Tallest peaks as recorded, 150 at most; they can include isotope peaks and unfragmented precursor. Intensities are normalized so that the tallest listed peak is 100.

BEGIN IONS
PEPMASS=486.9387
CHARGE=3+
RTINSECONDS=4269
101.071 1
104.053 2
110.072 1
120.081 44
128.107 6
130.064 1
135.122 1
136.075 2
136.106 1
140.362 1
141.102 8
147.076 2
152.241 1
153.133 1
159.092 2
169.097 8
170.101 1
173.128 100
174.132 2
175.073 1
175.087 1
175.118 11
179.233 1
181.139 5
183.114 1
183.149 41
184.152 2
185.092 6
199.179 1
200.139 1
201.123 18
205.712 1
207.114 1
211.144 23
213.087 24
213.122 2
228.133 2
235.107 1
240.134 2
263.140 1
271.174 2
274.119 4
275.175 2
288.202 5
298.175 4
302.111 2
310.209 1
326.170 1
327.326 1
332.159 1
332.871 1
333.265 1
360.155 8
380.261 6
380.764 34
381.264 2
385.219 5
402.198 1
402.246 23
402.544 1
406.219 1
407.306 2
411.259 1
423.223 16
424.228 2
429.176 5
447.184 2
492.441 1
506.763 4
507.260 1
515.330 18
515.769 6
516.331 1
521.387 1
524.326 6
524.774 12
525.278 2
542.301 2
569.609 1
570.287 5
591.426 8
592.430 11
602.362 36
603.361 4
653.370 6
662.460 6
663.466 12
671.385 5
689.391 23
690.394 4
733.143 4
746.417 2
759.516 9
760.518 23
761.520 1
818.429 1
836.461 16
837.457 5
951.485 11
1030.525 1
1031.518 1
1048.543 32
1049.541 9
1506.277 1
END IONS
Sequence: SLPLPN(+0.98)FSSLNLR
How sure: firm, 99%
Other candidates: none found
Formula: C66H107N17O20
Intensity explained: 71%
Bond coverage: 11 of 12
Species: Homo sapiens
Order taken from the database: S1-L2
Marked peaks:
  173.128 a2
  120.081 imm. F
  183.149 LP-CO internal
  602.362 y5
  1048.543 y9
  213.087 PN(+0.98) internal
  689.391 y6
  211.144 LP internal
  402.246 y3
  515.330 y4
  201.123 b2
  836.461 y7
  423.223 PLPN(+0.98) internal
  524.774 y9++
  951.485 y8
  175.118 y1
  1049.541 y9 isotope
  360.155 PN(+0.98)F internal
  515.769 y9-H2O++
  185.092 PN(+0.98)-CO internal
  671.385 y6-H2O
  288.202 y2
  570.287 PLPN(+0.98)F internal
  837.457 y7 isotope
  385.219 y3-NH3
  603.361 y5 isotope
  690.394 y6 isotope
  298.175 b3
  174.132 a2 isotope
  147.076 SS-CO internal
  271.174 y2-NH3
  525.278 y9++ isotope
  184.152 LP-CO internal isotope
  447.184 PN(+0.98)FS internal
  424.228 PLPN(+0.98) internal isotope
  228.133 LN internal
  1030.525 y9-H2O
  235.107 FS internal
  326.170 LPN(+0.98) internal
  411.259 b4
  516.331 y4 isotope
  183.114 b2-H2O
  402.198 SSLN internal
  175.073 SS internal
  207.114 FS-CO internal
  200.139 LN-CO internal

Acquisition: The analysed material came from Homo sapiens. The sample: strain: HCA2-hTert; material: primary fibroblasts; genotype: ATG7 knockout; treatment: heavy SILAC labeling (13C6 Arg, 13C6 Lys); time: 4 days of labeling; medium: SILAC MEM with 15% dialyzed FBS; setting: confluent quiescent culture. Precursor fragmentation: HCD.